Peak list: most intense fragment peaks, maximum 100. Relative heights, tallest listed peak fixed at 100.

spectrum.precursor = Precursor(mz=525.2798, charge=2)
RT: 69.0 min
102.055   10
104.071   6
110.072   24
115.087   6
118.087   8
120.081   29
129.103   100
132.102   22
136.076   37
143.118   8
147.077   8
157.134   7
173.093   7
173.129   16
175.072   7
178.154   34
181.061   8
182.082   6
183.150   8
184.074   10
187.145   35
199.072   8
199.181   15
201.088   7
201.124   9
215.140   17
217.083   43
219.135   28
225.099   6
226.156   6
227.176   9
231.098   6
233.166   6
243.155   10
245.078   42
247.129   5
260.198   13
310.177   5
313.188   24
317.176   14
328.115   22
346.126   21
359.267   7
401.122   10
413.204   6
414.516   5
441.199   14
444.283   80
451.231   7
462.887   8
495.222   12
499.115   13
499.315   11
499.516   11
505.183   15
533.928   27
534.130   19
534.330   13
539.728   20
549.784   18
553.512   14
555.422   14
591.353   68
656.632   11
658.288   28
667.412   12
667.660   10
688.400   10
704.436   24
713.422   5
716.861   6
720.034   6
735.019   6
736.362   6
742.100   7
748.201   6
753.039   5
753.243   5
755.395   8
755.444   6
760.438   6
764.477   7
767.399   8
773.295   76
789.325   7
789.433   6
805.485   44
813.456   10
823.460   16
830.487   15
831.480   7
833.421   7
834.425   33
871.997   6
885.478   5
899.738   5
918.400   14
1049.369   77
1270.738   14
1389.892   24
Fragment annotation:
132.10: y_1 +I
260.20: y_2 +K
444.28: y_4 +PS
591.35: y_5 +F
704.44: y_6 +L
805.49: y_7 +T
245.08: b_2 +DE
346.13: b_3 +T
328.12: b_3-H2O
441.20: b_4-H2O
217.08: a_2
313.19: internal PSK
102.06: immonium E
120.08: immonium F
Putative peptide: DETLFPSKI (firm)
Modified residues: none
Molecular formula: C48H76N10O16
Calculated mass: 1048.5441 Da
Explained intensity: 27%
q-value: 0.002

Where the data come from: This sample is of Homo sapiens origin. Sample details: strain: HCT116; material: colon cancer cells. The experiment did not involve protease digestion of the sample. Instrument = Orbitrap Fusion Lumos.